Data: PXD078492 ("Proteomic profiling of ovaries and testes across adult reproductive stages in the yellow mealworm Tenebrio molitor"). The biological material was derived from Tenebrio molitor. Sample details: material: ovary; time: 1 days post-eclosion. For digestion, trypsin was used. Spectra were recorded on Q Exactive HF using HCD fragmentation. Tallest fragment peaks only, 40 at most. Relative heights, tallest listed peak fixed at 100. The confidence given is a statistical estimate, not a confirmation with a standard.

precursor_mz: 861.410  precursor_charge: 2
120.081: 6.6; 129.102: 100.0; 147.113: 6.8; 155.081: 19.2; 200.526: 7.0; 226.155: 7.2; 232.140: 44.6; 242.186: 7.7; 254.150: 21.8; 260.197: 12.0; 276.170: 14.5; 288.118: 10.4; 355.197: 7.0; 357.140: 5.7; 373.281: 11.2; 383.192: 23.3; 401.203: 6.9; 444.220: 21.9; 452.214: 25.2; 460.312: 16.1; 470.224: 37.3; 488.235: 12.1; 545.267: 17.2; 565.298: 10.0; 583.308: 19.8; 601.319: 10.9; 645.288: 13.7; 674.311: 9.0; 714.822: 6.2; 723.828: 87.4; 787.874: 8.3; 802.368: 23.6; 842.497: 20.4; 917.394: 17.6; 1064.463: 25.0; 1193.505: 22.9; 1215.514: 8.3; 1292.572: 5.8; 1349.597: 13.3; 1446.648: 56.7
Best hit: FKPGVEFDQETPDGR
Confidence: 99%
Theoretical neutral mass: 1720.8057 Da
Matched intensity: 61%
Backbone bonds with an ion: 12 of 14
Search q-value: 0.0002
Order taken from the database: P12-D13, G14-R15
Fragment assignments: imm. F = 120.081; internal-PG = 155.081; internal-KP = 226.155; y2 = 232.140; internal-PGV = 254.150; b2 = 276.170; internal-PGVE = 383.192; y4 = 444.220; b8-NH3^2 = 452.214; y5 = 545.267; internal-PGVEFD = 645.288; y6 = 674.311; y13-H2O^2 = 714.822; y13^2 = 723.828; y14^2 = 787.874; y7 = 802.368; y8 = 917.394; y9 = 1064.463; y10 = 1193.505; y11 = 1292.572; y12 = 1349.597; y13 = 1446.648